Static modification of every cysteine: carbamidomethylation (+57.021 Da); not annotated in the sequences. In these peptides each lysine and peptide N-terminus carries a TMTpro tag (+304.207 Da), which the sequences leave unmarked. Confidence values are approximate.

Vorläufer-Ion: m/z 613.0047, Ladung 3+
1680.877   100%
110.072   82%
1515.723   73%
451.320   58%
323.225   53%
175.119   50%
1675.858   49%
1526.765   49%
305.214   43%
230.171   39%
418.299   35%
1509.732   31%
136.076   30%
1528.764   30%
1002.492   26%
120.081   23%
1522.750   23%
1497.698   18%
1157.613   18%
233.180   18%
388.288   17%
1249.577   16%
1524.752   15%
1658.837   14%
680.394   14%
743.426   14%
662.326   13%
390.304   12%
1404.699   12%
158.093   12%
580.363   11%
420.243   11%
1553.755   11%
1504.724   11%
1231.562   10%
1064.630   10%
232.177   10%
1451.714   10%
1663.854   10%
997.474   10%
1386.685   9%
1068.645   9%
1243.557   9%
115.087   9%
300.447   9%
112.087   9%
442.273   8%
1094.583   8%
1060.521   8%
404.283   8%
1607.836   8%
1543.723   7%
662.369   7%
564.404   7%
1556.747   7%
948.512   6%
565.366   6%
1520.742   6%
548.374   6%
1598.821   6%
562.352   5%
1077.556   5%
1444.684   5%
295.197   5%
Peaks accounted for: y1 +K (451.32); y2 +E (580.36); y3 +Y (743.43); y6 +REE (1157.61); b1 +I (418.30); b2 +F (565.37); b3 +D (680.39); b6 +REE (1094.58); b8 +YE (1386.69); y2-H2O (562.35); b5-NH3 (948.51); b6-NH3 (1077.56); a1 (390.30); imm R-NH3 (112.09); imm F (120.08); imm Y (136.08); tag ion (305.21)
Possible sequences:
1. IFDREEYEK [99%]
Modifications: only the fixed ones | Molecular formula: C71[13C]14H131N15[15N]4O25 | Calculated monoisotopic mass: 1835.9915 Da | Precursor mass error: +0.4 ppm | Explained intensity: 24% | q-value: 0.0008 | Measured neutral mass: 1835.992 Da | Residues the ladder does not order: R4-E6

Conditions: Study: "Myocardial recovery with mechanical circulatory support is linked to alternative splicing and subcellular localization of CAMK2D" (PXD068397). The sample was obtained from Homo sapiens. Enzyme: trypsin. Tandem mass spectra were obtained on Q Exactive HF-X. Note that fragments of known charge are reported as if singly charged.